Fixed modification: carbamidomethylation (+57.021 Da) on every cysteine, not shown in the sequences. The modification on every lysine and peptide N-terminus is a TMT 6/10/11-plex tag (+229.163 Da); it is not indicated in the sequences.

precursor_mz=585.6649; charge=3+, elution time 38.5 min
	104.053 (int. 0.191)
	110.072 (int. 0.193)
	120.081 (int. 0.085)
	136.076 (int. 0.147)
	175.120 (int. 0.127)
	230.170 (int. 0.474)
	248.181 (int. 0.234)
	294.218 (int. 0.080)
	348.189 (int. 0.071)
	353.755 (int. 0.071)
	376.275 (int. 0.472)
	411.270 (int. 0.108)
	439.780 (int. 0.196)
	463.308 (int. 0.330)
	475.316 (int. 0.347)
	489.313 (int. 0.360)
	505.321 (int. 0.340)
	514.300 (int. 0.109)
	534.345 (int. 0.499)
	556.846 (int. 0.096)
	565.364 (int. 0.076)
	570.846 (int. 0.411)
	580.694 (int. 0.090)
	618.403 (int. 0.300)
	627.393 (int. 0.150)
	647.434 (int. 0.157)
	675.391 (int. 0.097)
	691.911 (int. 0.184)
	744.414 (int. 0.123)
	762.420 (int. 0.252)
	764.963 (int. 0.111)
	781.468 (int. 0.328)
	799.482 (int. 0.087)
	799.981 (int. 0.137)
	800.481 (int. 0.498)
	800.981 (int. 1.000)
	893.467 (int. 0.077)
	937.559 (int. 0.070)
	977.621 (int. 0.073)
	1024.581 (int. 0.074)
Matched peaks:
376.275  y(1) +K
463.308  y(2) +S
534.345  y(3) +A
647.434  y(4) +L
675.391  b(5)
762.420  b(6) +S
893.467  b(7) +M
744.414  b(6)-H2O
104.053  Imm-M
230.170  tag ion
Assignment: STSLGSMSQLASK
Assignment confidence: 99%
Modified residues: only the fixed ones; Formula: C68[13C]8H133N17[15N]2O25S; Calculated monoisotopic mass: 1753.9650 Da; Precursor error: +4.5 ppm; Explained intensity: 30%; Backbone bonds with an ion: 7 of 12; Measured neutral mass: 1753.973 Da; Order not shown by the fragments: S1-G5, S8-Q9

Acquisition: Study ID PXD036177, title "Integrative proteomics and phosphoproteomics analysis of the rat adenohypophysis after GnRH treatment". The sample was obtained from Rattus norvegicus. The sample: material: adenohypophysis; multiplexed conditions: negative control and GnRH (gonadorelin) treated. enzyme=trypsin. Fragmentation was carried out by HCD, with Q Exactive HF as the instrument.